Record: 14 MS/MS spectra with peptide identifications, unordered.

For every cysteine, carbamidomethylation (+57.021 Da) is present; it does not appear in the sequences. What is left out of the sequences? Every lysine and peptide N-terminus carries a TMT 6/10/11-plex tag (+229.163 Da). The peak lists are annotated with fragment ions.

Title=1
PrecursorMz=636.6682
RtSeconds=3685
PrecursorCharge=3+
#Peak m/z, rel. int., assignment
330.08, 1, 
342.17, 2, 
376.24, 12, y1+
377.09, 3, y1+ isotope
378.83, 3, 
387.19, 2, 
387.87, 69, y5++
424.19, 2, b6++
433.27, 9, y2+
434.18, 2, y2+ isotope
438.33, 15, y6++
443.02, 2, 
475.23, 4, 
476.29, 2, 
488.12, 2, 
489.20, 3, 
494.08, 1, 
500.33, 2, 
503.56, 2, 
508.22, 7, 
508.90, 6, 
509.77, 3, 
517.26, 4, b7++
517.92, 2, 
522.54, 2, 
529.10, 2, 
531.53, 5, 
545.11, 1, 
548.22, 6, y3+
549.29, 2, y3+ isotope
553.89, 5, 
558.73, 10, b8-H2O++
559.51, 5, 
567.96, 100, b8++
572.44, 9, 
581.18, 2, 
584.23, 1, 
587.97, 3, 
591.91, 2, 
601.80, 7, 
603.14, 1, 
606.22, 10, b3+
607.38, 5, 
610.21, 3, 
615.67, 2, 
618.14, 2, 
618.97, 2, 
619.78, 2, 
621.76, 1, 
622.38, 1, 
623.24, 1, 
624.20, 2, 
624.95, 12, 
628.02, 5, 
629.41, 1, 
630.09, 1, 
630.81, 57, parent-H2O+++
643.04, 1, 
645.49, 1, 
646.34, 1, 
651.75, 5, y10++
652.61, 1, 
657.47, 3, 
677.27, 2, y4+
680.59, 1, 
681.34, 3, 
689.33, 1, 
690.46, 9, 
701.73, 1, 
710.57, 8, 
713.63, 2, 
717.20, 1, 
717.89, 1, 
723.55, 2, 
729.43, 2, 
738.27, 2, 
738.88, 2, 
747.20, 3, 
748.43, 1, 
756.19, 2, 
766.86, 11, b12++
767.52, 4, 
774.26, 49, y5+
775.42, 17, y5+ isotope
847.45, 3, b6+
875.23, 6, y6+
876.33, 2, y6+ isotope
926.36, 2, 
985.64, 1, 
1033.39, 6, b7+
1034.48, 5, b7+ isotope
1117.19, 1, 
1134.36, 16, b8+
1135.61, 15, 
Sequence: TFQPGSWTPEDGK
Probability correct: 99%
Molecular formula: C81[13C]8H132N18[15N]2O26

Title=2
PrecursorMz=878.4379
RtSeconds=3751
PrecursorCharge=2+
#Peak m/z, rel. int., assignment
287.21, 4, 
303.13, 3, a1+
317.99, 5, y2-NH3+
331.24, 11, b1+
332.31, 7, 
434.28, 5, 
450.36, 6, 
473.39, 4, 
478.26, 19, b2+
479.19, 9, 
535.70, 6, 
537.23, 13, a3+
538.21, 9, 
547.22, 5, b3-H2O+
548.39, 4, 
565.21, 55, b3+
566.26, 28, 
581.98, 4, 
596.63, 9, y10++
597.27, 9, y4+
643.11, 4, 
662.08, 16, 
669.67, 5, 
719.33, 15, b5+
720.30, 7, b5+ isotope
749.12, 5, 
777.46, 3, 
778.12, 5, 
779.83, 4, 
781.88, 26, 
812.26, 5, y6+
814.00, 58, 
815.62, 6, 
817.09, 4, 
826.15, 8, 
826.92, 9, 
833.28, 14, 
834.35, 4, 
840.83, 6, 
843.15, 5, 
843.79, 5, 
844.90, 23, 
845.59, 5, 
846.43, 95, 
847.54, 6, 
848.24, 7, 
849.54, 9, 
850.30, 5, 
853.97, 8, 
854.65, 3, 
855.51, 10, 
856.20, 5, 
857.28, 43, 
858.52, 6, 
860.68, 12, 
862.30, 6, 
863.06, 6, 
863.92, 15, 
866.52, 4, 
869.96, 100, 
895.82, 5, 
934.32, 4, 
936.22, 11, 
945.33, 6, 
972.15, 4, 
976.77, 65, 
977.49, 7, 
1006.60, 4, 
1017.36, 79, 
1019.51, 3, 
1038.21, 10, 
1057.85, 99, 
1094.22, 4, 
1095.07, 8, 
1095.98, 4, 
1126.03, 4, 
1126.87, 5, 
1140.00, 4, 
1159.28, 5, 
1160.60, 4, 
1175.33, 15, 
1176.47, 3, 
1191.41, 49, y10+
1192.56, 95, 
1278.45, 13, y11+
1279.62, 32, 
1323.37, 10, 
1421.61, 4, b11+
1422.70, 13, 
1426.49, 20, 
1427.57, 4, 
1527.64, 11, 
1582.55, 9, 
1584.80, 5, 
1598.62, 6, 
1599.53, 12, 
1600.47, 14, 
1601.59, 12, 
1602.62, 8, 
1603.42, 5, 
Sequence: TFSPGPQSQYVCR
Probability correct: 99%
Molecular formula: C74[13C]4H119N20[15N]O23S

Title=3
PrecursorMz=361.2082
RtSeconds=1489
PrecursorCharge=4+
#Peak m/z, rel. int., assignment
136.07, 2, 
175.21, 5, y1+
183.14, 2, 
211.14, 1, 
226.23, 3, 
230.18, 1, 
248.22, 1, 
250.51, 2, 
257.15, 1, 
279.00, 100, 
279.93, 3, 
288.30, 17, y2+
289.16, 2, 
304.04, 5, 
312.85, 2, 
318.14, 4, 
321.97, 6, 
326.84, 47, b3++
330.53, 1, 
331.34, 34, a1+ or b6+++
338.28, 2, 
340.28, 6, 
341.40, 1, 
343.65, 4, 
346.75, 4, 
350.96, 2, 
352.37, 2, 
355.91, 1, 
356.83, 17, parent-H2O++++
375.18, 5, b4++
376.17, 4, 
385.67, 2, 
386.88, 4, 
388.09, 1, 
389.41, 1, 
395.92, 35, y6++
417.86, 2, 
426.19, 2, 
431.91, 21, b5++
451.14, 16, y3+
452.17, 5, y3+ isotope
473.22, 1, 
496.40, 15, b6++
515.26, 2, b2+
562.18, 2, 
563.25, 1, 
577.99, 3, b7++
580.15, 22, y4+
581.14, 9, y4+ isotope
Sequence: ERHPLEYLR
Probability correct: 99%
Molecular formula: C62[13C]4H105N18[15N]O17

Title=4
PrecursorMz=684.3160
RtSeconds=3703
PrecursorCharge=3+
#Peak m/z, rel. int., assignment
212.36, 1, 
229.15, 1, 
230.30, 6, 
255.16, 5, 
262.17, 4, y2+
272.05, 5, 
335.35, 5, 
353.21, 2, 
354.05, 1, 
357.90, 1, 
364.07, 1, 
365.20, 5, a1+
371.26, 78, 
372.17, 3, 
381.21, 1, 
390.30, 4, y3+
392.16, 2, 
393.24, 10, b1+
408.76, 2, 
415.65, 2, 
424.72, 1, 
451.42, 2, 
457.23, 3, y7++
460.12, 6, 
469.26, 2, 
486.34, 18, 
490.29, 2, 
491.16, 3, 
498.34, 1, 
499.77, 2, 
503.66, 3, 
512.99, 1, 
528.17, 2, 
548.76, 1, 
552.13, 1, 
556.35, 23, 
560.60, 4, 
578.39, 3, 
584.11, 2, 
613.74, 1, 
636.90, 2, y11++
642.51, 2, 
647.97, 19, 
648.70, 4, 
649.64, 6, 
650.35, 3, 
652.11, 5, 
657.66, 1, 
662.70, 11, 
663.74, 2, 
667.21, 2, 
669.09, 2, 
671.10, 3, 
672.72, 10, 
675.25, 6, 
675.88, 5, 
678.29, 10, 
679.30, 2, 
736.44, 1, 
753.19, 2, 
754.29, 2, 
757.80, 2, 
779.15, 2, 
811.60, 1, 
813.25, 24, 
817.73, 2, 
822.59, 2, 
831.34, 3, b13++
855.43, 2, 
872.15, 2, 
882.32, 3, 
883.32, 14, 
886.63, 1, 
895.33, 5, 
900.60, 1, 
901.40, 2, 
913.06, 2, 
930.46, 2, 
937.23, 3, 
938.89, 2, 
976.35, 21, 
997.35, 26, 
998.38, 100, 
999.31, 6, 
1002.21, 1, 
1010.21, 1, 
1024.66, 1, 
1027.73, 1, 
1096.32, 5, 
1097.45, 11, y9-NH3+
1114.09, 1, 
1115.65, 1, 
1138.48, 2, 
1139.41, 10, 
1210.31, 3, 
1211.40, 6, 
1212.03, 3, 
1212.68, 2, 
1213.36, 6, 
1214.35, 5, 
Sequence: YGEVTSASNCTDFQSR
Probability correct: 90%
Molecular formula: C82[13C]4H132N23[15N]O32S

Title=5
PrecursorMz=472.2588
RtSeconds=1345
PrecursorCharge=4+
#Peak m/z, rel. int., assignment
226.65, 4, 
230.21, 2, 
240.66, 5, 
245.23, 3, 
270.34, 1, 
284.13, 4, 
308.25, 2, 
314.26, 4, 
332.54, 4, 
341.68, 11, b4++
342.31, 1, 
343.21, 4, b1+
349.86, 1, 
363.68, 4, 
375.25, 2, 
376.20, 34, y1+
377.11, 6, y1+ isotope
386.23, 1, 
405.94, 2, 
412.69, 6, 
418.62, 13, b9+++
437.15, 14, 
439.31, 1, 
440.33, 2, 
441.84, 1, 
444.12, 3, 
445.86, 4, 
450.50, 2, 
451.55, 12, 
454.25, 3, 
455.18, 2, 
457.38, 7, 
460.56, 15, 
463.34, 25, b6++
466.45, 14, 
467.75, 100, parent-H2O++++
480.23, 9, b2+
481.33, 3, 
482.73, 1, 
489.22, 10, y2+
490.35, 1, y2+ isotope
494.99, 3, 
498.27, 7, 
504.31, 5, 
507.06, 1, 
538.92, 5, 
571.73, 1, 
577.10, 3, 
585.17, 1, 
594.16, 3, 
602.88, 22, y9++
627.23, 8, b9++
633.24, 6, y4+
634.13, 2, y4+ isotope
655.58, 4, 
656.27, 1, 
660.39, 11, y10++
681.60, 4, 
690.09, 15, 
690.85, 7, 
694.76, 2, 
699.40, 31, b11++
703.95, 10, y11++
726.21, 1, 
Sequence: LHSDQDRGDGSLK
Probability correct: 99%
Molecular formula: C73[13C]8H134N22[15N]2O27

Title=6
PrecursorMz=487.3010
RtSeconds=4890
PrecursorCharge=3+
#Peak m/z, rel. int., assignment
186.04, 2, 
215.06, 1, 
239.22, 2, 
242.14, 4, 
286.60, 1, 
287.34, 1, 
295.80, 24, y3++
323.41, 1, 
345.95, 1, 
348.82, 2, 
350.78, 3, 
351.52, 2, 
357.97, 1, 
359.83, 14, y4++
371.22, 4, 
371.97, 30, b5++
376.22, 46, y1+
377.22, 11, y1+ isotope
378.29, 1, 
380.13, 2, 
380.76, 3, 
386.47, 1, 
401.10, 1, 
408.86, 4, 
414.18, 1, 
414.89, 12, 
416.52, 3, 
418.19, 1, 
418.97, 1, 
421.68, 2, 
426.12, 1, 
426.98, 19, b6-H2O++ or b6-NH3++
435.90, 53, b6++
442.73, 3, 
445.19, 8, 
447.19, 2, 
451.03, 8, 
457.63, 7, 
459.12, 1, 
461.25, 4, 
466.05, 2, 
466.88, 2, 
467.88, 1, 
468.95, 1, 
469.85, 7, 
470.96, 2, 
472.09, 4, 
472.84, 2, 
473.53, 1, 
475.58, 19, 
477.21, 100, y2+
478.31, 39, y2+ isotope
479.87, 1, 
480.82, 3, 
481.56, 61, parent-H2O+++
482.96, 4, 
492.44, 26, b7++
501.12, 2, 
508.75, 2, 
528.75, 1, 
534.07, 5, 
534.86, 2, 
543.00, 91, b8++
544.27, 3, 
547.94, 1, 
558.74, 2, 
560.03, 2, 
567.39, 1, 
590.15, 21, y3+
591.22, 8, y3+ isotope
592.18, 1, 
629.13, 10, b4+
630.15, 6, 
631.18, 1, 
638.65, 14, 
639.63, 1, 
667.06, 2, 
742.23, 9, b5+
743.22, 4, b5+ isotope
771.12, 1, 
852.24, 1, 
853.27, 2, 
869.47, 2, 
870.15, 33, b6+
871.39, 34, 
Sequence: INGDLQITK
Probability correct: 99%
Molecular formula: C59[13C]8H116N14[15N]2O19

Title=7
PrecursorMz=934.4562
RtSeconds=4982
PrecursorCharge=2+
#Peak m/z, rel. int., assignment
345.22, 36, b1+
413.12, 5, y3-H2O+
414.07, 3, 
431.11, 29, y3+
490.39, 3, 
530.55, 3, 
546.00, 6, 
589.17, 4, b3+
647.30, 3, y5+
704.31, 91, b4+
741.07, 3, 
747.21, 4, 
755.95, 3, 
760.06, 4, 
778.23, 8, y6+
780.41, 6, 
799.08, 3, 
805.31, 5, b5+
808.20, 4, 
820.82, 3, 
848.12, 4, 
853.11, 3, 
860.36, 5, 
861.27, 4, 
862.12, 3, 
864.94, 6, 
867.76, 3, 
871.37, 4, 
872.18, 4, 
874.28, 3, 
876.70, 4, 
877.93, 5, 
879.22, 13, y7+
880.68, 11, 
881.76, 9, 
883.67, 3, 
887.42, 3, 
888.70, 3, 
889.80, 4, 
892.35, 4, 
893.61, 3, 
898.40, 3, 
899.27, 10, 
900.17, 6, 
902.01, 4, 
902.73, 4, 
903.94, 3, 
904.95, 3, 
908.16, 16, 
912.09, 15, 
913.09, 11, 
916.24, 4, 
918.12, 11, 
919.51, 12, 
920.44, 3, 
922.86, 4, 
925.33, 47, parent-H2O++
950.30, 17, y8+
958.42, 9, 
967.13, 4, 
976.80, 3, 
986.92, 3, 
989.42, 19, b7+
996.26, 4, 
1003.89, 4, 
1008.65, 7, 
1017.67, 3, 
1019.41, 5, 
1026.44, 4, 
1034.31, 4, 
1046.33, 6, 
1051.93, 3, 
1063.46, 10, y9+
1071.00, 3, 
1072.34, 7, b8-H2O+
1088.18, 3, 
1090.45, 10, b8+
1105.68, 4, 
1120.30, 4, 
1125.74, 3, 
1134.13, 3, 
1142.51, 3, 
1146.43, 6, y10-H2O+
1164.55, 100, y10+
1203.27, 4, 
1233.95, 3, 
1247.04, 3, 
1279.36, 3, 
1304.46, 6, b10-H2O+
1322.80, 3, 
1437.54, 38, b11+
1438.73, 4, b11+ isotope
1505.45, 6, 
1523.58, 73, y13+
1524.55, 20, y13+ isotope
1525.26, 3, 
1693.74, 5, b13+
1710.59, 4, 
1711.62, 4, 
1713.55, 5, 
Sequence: DPFDTLATMTDQQR
Probability correct: 99%
Molecular formula: C76[13C]4H127N20[15N]O28S

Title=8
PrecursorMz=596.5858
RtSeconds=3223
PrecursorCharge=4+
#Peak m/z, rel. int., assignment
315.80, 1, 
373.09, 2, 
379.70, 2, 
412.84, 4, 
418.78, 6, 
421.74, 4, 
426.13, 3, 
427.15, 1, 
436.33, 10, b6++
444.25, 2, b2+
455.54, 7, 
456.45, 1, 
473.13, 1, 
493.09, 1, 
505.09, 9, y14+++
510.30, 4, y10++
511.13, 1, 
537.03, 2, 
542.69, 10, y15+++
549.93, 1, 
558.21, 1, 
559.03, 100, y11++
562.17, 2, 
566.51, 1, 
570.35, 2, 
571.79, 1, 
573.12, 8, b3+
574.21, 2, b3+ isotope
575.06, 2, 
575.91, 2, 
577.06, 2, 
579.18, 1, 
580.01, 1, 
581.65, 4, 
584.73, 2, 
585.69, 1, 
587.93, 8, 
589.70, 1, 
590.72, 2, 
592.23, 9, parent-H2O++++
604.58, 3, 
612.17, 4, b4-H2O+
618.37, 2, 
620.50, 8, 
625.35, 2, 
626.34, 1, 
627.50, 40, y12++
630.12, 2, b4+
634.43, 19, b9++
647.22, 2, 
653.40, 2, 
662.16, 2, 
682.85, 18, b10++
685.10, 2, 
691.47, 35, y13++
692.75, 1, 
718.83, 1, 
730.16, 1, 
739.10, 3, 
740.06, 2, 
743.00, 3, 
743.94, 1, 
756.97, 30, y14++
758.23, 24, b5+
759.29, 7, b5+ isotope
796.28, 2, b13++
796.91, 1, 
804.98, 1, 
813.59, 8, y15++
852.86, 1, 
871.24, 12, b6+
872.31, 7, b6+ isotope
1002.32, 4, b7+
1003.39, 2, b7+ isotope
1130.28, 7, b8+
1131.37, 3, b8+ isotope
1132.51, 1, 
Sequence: TLEGQLMQHPGLGIPRPGPR
Probability correct: 99%
Molecular formula: C102[13C]4H176N31[15N]O28S

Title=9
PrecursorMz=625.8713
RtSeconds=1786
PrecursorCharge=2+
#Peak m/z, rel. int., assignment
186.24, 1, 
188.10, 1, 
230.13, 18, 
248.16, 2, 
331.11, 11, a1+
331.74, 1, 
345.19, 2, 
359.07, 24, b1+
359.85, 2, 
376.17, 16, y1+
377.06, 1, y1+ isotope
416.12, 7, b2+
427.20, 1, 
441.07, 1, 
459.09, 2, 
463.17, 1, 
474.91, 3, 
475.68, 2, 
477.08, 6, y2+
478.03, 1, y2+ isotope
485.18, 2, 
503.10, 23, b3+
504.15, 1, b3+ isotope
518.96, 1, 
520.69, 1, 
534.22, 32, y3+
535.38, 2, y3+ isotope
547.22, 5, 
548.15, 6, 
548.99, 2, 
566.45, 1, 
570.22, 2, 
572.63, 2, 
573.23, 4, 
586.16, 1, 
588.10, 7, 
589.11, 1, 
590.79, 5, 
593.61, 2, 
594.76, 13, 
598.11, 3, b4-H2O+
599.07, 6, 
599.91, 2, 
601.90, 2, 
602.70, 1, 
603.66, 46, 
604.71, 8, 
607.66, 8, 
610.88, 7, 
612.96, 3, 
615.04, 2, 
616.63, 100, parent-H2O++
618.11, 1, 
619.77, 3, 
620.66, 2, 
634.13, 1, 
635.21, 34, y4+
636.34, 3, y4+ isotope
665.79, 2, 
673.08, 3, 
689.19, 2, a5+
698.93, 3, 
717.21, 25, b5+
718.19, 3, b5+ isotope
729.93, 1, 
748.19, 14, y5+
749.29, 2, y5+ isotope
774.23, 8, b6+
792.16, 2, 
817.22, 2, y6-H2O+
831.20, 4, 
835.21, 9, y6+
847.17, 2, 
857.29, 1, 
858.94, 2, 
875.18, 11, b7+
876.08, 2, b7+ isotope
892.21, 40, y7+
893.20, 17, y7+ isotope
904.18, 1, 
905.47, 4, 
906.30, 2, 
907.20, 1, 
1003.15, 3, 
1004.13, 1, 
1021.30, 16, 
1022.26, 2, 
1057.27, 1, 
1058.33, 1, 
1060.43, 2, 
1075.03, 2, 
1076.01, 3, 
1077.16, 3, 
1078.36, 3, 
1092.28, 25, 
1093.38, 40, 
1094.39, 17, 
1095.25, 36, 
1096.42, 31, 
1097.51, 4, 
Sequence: EGSLTGTK
Probability correct: 99%
Molecular formula: C48[13C]8H97N11[15N]2O18

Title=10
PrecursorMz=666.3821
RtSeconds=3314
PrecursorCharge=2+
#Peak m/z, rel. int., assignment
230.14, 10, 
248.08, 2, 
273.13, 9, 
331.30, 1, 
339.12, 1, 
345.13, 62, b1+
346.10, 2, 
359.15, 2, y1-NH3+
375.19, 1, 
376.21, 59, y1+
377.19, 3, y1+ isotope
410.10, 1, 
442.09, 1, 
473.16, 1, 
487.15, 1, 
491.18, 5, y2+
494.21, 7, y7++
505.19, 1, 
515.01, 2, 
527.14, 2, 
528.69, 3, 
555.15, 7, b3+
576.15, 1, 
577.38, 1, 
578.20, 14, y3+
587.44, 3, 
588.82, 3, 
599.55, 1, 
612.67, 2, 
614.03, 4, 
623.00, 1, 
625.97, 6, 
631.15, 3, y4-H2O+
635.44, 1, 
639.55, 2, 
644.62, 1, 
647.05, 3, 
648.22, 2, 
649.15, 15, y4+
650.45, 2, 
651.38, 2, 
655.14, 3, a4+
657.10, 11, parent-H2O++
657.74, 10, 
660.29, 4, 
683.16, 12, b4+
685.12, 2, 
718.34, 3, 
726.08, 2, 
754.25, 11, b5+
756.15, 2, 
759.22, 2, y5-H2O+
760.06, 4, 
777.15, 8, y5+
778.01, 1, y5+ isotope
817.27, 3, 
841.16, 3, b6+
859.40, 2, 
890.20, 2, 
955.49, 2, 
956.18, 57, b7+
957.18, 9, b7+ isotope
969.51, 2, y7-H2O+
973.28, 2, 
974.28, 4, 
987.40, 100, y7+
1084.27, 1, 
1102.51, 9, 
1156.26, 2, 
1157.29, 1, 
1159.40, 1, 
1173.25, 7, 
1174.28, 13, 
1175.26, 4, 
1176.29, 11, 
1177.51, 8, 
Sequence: DPLQASDK
Probability correct: 99%
Molecular formula: C52[13C]8H100N12[15N]2O19

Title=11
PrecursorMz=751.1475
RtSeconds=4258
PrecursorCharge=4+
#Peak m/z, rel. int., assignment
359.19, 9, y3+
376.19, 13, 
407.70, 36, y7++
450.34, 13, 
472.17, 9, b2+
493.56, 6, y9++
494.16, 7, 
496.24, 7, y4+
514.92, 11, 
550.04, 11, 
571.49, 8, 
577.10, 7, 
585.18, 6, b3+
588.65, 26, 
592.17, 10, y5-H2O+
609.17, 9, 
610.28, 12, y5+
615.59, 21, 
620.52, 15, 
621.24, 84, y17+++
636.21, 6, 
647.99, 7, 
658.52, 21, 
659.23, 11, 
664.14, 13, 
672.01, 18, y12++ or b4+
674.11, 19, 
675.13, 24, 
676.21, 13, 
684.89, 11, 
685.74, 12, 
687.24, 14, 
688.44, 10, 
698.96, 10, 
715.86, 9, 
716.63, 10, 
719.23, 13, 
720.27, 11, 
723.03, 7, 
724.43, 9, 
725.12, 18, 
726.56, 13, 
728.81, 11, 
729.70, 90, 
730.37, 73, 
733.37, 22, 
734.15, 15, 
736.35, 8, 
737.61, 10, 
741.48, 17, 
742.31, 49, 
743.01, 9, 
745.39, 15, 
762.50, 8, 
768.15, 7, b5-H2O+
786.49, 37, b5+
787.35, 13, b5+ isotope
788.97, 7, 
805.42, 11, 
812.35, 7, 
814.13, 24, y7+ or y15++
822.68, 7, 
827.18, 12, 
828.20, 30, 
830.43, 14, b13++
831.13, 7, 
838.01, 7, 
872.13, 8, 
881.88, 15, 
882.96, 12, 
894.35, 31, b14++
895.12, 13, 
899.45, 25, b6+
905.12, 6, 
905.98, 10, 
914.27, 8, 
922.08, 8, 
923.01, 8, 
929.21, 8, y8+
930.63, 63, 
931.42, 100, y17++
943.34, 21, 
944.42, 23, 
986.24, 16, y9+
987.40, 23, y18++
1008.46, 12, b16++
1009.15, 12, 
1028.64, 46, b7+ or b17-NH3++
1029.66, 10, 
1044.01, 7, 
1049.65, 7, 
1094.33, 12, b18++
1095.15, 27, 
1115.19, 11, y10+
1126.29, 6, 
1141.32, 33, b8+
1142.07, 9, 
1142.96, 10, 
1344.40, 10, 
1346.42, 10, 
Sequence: LELSNLEIPHQGVQVEGDGFNHAIR
Probability correct: 99%
Molecular formula: C129[13C]4H210N37[15N]O41

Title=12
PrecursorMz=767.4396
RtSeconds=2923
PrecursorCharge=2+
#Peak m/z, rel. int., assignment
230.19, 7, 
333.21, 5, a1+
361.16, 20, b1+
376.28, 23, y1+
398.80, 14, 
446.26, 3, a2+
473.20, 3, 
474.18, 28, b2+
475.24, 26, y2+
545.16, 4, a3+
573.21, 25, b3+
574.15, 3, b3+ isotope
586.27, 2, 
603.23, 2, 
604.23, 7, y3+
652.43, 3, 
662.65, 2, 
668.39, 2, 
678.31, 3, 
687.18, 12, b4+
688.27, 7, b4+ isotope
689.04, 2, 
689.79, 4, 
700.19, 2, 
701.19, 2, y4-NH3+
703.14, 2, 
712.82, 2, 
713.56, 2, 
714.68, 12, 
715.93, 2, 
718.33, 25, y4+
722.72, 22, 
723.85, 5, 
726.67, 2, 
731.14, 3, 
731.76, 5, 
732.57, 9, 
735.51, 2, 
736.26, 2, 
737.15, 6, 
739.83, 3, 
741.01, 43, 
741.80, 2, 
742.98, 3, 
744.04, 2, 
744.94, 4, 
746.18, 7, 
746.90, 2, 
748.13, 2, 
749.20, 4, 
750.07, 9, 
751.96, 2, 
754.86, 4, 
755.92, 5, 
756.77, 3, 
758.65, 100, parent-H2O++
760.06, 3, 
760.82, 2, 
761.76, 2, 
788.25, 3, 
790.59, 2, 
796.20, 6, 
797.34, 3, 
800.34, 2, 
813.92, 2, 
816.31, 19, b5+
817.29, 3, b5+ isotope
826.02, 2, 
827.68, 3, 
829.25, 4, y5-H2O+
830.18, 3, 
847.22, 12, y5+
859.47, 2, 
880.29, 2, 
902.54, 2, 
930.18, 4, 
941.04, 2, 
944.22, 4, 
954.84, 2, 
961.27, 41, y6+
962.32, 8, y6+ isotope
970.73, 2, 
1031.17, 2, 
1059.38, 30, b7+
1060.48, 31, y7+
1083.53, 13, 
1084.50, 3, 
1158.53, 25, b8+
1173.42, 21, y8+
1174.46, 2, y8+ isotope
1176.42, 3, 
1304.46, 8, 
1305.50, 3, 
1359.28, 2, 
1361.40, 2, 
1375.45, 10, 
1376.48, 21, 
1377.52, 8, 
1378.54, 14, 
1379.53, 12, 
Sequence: MLVNENEVK
Probability correct: 99%
Molecular formula: C61[13C]8H118N14[15N]2O20S

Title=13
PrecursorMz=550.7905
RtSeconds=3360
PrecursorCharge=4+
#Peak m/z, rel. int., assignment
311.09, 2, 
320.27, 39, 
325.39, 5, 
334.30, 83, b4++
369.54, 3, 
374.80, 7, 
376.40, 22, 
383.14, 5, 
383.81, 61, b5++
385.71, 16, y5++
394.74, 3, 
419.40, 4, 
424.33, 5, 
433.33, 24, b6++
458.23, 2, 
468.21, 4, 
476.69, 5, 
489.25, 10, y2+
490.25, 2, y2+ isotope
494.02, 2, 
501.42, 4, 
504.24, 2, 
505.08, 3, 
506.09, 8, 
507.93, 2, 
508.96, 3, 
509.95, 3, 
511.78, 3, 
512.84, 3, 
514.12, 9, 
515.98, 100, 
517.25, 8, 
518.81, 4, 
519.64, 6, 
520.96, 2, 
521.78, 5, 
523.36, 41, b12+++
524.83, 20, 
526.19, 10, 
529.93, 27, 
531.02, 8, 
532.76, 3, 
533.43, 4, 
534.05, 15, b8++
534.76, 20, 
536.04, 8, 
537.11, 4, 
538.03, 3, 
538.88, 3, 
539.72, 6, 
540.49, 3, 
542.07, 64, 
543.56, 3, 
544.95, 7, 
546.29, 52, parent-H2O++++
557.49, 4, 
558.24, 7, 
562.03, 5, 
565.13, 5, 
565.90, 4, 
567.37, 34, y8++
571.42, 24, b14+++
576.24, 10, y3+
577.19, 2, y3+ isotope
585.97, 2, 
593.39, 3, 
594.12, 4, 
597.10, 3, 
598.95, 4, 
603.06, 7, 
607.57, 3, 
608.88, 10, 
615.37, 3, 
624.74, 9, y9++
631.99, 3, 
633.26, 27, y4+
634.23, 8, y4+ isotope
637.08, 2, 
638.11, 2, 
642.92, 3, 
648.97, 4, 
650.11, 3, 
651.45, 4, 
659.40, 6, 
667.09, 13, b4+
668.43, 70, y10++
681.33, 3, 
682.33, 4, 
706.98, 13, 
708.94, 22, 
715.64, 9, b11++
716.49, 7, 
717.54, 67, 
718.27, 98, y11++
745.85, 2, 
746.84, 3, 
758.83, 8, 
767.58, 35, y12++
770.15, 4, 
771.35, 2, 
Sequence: GQDHVVSDFSEHGSLK
Probability correct: 99%
Molecular formula: C90[13C]8H152N24[15N]2O31

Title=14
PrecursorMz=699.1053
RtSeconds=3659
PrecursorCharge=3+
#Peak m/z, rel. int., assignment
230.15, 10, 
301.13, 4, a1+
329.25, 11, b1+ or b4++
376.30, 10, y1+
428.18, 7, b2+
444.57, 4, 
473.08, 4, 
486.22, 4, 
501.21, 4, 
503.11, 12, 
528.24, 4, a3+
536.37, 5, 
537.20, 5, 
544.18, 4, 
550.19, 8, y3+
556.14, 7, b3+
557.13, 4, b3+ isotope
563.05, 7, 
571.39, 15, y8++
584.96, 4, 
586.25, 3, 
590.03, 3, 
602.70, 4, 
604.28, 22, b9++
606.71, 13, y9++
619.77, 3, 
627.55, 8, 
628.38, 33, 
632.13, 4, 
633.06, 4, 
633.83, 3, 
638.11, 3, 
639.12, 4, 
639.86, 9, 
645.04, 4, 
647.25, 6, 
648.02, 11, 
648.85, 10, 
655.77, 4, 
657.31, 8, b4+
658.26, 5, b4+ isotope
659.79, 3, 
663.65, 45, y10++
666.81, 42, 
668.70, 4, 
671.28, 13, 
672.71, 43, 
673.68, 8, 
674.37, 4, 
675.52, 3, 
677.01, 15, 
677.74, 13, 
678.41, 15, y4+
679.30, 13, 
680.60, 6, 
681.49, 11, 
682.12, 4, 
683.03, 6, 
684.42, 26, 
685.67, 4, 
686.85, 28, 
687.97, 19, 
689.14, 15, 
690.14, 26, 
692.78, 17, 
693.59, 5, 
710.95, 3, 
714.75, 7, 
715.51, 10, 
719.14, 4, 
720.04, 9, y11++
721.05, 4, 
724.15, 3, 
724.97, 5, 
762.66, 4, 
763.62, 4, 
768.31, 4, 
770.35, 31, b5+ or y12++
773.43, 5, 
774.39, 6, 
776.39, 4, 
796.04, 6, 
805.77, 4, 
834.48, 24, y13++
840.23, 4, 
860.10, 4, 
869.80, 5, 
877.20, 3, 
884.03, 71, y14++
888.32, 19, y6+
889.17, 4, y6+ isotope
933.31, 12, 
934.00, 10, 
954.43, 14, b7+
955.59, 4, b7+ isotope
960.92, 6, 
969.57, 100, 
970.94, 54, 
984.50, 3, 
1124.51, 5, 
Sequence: VVQTLLAPRPLQSSK
Probability correct: 99%
Molecular formula: C89[13C]8H169N23[15N]2O25

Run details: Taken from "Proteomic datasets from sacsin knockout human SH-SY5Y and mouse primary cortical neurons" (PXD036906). The sample was taken from Mus musculus. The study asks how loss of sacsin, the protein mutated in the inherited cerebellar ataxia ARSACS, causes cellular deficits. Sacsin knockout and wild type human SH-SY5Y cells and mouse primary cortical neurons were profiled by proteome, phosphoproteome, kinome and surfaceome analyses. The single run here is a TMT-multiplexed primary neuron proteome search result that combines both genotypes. Lysates acetone precipitated, reduced, alkylated, trypsin digested, TMT labelled and mixed, high pH reversed-phase fractionated into 24 concatenated fractions; nanoLC C18 on Orbitrap Fusion Lumos in SPS-MS3 mode. Proteins were cut into peptides with trypsin. Fragment ions were generated by CID. Fragment masses are of low resolution, good to about 0.5 m/z.